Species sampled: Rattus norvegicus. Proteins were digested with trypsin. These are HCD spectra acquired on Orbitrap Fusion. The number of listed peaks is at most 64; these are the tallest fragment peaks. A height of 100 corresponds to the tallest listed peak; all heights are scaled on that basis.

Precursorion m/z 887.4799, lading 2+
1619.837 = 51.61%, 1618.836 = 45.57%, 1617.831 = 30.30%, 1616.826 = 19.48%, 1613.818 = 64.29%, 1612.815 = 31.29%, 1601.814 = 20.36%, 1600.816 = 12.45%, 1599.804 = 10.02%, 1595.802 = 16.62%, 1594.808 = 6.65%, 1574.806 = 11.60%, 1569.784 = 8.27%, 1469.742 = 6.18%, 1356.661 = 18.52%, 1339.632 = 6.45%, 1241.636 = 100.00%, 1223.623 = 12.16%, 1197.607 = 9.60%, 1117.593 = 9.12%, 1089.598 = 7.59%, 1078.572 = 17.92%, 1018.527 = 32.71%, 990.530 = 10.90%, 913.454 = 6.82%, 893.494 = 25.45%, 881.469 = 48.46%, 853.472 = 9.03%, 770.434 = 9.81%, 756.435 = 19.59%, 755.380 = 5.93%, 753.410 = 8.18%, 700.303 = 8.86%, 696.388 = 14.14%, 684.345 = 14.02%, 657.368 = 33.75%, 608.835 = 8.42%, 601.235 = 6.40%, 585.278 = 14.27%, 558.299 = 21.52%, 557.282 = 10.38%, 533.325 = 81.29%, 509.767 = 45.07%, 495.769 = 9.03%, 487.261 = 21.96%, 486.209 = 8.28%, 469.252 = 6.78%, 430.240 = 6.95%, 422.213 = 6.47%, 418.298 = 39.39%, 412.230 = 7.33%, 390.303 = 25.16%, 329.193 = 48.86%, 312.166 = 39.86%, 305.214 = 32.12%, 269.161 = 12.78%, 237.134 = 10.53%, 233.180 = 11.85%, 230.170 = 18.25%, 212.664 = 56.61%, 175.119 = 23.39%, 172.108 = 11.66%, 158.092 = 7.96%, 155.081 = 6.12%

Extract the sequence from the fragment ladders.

Neutral mass 1772.945 Da (precursor m/z 887.4799, 2+).

y series, read from the C-terminus, starting from water plus a proton (19.018):
y1 175.119: +156.101 = R
y3 329.193: +154.074 = a gap, perhaps G + P
y4 430.240: +101.047 = T
y5 487.261: +57.021 = G
y6 558.299: +71.038 = A
y7 657.368: +99.069 = V
y8 756.435: +99.067 = V
y9 893.494: +137.059 = H
y11 1078.572: +185.078 = a gap, perhaps A + N, or G + Q
y12 1241.636: +163.064 = Y
y13 1356.661: +115.025 = D
What is left from the last y ion to MH+: 417.29 = L/I with the terminal +304.21

b ladder, starting at 1.007 for a proton, read from the N-terminus:
b1 418.298: +417.291 = L/I with the terminal +304.21
b2 533.325: +115.027 = D
b3 696.388: +163.063 = Y
b4 753.410: +57.022 = G
b5 881.469: +128.059 = Q
b6 1018.527: +137.058 = H
b7 1117.593: +99.066 = V

Combined: (+304.21)-LDYGQHVVAGT(154.074 Da)R. These steps give only the mass of each gap. Leu and Ile weigh the same, so both are written L.

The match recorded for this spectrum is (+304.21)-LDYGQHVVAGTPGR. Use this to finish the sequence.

154.074 = PG (calculated 154.074)
Total: 1772.949 Da calculated, 1772.945 Da from the precursor.

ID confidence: 0.99
Assignments: 155.081: int PG | 158.092: y1-NH3 | 175.119: y1 | 237.134: int HV | 305.214: intact tag | 312.166: y3-NH3 | 329.193: y3 | 390.303: a1 | 412.230: y4-H2O | 418.298: b1 | 422.213: int GQHV | 430.240: y4 | 469.252: y5-H2O | 486.209: int YGQH | 487.261: y5 | 533.325: b2 | 558.299: y6 | 608.835: b8 2+ | 657.368: y7 | 696.388: b3 | 753.410: b4 | 756.435: y8 | 853.472: a5 | 881.469: b5 | 893.494: y9 | 990.530: a6 | 1018.527: b6 | 1078.572: y11 | 1089.598: a7 | 1117.593: b7 | 1223.623: y12-H2O | 1241.636: y12 | 1339.632: y13-NH3 | 1356.661: y13